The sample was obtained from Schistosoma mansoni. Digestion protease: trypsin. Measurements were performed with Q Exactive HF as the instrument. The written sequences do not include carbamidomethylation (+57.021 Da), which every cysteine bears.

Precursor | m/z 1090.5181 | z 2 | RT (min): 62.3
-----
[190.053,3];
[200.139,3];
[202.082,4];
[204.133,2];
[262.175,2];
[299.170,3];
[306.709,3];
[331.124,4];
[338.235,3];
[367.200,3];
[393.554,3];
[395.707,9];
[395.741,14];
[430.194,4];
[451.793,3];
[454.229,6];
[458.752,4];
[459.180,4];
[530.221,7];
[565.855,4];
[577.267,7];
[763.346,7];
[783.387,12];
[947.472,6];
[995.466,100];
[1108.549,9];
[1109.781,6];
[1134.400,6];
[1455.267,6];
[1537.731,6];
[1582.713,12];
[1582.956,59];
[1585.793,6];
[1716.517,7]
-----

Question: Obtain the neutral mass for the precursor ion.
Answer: Result 2179.022 Da; calc: (m/z − 1.00728) × 2.

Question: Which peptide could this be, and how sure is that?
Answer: NSEQAIDSNIIPDSIESYGK
Est. probability: 99%

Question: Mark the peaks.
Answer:
202.082	b2+
204.133	y2+
331.124	b3+
367.200	y3+
430.194	int IDSN
454.229	y4+
459.180	b4+
530.221	b5+
783.387	y7+
995.466	y9+
1108.549	y10+
1537.731	y14+

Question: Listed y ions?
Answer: y2, y3, y4, y7, y9, y10 and y14.

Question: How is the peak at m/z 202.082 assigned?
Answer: m/z 202.082 is b2+: the first 2 residues (NS), charge 1+.

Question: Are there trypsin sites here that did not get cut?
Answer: No missed sites.